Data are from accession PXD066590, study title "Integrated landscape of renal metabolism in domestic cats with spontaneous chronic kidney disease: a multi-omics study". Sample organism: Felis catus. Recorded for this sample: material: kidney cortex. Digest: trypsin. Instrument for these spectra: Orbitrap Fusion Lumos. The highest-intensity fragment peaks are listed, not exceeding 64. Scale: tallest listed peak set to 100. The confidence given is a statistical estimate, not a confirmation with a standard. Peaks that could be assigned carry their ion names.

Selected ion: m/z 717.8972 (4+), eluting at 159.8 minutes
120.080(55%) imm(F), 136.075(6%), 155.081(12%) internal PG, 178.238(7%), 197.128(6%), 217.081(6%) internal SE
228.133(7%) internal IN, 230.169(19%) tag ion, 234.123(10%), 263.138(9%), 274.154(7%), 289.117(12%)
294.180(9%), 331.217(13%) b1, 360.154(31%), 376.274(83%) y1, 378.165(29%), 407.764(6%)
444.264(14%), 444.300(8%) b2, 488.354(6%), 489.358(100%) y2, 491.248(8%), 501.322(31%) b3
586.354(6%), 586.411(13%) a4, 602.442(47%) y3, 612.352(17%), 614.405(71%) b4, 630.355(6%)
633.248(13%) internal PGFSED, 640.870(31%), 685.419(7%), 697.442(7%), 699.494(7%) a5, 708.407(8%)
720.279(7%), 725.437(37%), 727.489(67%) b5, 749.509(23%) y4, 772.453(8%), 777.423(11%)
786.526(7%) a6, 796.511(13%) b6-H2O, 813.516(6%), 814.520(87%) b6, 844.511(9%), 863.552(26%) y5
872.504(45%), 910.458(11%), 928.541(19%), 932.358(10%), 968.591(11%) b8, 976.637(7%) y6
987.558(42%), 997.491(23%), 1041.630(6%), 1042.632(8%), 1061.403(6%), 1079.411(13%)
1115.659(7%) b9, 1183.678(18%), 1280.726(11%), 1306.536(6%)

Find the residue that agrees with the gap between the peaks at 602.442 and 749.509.
Spacing 147.067 -> phenylalanine (F), residue mass 147.068.

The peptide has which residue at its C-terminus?
Lysine [K].

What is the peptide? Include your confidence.
[+229.1629]-TIGLLSPGFSEDSETEINFLLK[+229.1629]
Posterior probability: 99%
Further peaks fit a co-eluting peptide: [+229.1629]-VDPALFPPVPLFTAVPSR, charge 3, m/z 718.08; its peaks: 444.26 = b2, 612.35 = b4, 630.36 = y6, 725.44 = b5, 777.42 = y7, 872.50 = b6, 987.56 = y9, 1183.68 = y11, 1280.73 = y12